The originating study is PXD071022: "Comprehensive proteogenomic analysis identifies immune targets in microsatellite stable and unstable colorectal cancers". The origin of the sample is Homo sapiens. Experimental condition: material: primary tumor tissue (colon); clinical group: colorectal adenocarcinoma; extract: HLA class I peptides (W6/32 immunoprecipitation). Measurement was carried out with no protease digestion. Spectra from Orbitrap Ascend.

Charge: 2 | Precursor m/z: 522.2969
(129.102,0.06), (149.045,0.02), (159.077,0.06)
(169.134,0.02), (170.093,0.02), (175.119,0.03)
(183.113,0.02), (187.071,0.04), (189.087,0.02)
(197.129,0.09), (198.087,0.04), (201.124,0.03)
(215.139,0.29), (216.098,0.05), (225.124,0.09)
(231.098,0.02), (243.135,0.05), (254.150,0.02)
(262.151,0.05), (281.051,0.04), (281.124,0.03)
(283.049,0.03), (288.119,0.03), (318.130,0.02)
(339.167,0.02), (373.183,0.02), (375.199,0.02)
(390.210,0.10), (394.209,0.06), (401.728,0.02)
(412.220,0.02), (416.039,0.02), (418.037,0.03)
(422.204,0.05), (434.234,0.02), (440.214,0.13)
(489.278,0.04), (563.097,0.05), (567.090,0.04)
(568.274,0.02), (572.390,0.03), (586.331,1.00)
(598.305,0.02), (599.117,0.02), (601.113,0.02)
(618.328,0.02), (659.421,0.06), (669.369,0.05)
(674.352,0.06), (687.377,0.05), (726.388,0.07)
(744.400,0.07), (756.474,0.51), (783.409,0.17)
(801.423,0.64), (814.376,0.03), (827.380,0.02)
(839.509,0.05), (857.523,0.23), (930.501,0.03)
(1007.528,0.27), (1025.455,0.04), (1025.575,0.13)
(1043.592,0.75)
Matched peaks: a2+ at 159.077; b2+ at 187.071; b3+ at 288.119; y5+ at 572.390; y6+ at 659.421; y7+ at 756.474; y8-H2O+ at 839.509; y8+ at 857.523; parent+ at 1043.592
Best candidate: GETPSGVKRL
Assignment confidence: highly likely, 90%
Chemical formula: C44H78N14O15 | Calculated mass: 1042.5771 Da | Precursor mass error: +2.0 ppm | Explained intensity: 29% | Bond coverage: 4 of 9 | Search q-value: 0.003 | Protein: Translation initiation factor eIF2B subunit delta (EIF2B4, Q9UI10) | Observed mass: 1042.579 Da | Residues the ladder does not order: G1-E2, G6-L10
Likely co-fragmented peptide: ELGGTPVQSR [z=2] - y1+ at 175.119; b2+ at 243.135; y2+ at 262.151; y3+ at 390.210; y4+ at 489.278; y5+ at 586.331; y6+ at 687.377; y7+ at 744.400; y8+ at 801.423